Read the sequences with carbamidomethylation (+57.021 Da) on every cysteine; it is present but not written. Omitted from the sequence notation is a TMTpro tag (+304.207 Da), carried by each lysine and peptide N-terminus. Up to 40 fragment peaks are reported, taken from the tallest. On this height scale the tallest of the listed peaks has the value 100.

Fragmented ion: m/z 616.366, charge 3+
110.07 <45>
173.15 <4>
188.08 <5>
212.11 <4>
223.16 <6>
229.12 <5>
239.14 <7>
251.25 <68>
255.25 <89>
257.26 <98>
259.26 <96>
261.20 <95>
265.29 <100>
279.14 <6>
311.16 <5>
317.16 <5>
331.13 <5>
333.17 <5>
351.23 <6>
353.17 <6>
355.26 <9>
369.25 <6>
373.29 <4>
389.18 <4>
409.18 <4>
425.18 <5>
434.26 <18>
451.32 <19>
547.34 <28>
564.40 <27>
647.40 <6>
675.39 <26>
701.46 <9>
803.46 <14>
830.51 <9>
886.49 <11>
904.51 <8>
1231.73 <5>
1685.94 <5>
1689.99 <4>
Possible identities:
#1 ELQQTLEHLK [0.99]
Matched intensity: 26%
Backbone bonds with an ion: 9 of 9
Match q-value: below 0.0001
Observed mass: 1846.076 Da
Peaks accounted for: 110.07 -> imm H, 547.34 -> b2, 564.40 -> y2, 675.39 -> b3, 451.32 -> y1, 434.26 -> b1, 803.46 -> b4, 886.49 -> b5-H2O, 701.46 -> y3, 830.51 -> y4, 904.51 -> b5, 647.40 -> a3, 351.23 -> y3²⁺

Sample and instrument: The sample comes from Cricetulus griseus. Sample details: run type: fraction series; strain: CHO-K1 GS; material: cells; extract: tryptic peptides, high pH reversed-phase fraction; fraction: fraction 3. Protein cleavage by trypsin. Spectrometer: timsTOF Pro.